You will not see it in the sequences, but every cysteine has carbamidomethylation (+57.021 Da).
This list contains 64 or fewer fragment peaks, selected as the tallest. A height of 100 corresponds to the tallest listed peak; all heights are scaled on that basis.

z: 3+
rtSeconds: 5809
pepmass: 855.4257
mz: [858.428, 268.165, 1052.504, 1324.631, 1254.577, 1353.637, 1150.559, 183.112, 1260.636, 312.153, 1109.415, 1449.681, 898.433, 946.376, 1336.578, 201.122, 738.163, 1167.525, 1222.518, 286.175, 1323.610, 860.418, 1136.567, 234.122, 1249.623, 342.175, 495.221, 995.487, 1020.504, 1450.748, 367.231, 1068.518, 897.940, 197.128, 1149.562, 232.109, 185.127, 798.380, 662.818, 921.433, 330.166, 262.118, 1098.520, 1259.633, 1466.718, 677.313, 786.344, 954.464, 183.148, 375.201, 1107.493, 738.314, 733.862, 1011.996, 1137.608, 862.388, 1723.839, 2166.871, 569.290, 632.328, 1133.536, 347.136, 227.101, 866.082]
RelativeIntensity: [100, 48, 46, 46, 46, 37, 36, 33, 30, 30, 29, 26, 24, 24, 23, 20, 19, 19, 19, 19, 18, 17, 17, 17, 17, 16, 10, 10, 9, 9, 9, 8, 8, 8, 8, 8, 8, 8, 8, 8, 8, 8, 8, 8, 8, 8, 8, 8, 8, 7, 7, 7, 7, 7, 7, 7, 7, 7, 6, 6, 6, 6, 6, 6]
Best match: VTEVNNLAEQLVSDGHPEENTIR
Match probability: 99%
Calculated mass: 2563.2514 Da | Precursor error: +1.5 ppm | Cleavages seen: 14 of 22 | From protein: SPTA (MEDL_68691, A0A8S3VPY6) | Location: 239-261 | Taxon: Mytilus edulis | Precursor neutral mass: 2563.255 Da
Peak annotations: b2-H2O = 183.112; LA internal = 185.127; b2 = 201.122; PE internal = 227.101; b3-H2O = 312.153; b3 = 330.166; NNL internal = 342.175; y5 = 632.328; y12(2+) = 677.313; y13(2+) = 733.862; y7 = 858.428; y16(2+) = 897.940; y17(2+) = 954.464; y8 = 995.487; y9 = 1052.504; y19(2+) = 1068.518; y10 = 1167.525; y11 = 1254.577; y12 = 1353.637; y13-NH3 = 1449.681; y13 = 1466.718; y15 = 1723.839

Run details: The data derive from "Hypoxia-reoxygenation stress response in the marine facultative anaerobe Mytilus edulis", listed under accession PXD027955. Taxonomy: Mytilus edulis. Recorded for this sample: material: digestive gland mitochondria; extract: phosphoprotein enrichment; treatment: normoxic control. Proteolysis: trypsin. The mass spectrometer was Q Exactive.